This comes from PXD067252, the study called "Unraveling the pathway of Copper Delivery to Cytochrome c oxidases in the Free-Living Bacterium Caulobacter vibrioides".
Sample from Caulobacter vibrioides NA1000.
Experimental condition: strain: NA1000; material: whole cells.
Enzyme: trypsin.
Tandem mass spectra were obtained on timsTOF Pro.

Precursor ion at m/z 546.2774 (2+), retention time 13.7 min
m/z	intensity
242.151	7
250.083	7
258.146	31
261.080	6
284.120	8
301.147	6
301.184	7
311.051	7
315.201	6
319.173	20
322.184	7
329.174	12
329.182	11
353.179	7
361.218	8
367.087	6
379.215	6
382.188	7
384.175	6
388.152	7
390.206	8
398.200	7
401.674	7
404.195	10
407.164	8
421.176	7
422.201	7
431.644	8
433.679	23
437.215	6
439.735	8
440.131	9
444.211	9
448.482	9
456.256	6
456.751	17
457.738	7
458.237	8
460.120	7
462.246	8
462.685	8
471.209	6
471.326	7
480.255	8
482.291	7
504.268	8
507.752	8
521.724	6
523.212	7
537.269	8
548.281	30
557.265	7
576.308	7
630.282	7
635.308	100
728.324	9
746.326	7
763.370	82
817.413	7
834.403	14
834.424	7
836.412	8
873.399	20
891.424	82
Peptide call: SLGAQSSAAGSR
Reliability: very strong
Molecular formula: C42H74N16O18
Explained intensity: 50%
Backbone bonds with an ion: 7 of 11
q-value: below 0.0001
Taxon: Caulobacter vibrioides
Measured neutral mass: 1090.540 Da
Order not fixed by the main ion series: S1-L2, S7-A8, G10-R12
What each peak is:
319.173,y3+
390.206,y4+
548.281,y6+
635.308,y7+
763.370,y8+
382.188,y8++
834.403,y9+
891.424,y10+
258.146,b3+
329.182,b4+
437.215,y10-H2O++
301.184,a4+
537.269,prec-H2O++
242.151,LGA internal